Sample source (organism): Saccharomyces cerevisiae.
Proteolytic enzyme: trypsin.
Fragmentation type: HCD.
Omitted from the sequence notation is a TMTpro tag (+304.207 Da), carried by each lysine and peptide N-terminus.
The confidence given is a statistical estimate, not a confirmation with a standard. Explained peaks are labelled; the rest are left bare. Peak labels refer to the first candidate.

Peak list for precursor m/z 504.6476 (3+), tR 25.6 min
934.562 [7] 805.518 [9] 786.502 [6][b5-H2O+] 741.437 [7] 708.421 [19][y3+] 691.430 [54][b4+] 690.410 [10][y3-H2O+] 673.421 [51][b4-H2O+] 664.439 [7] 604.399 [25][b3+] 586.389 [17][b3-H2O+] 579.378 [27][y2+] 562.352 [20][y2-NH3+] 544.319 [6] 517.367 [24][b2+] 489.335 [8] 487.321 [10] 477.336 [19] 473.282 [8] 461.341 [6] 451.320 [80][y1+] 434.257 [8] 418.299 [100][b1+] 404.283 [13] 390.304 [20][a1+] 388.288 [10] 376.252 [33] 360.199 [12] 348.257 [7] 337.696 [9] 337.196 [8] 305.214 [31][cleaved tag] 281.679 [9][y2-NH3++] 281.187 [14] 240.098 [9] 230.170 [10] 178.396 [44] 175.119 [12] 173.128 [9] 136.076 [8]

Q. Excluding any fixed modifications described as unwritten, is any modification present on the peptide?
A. The answer is no.

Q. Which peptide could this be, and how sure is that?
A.
  IVSSIEQK | firm, 99%

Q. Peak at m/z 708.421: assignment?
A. The peak at m/z 708.421 is assigned to y3+, which represents the last 3 residues (EQK), charge 1+.

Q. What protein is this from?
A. Protein BMH1 (BMH1, P29311), residues 63 to 70 (other genes whose proteins hold it: 1).

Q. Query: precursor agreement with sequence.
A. Expected m/z 504.6478; deviation -0.4 ppm.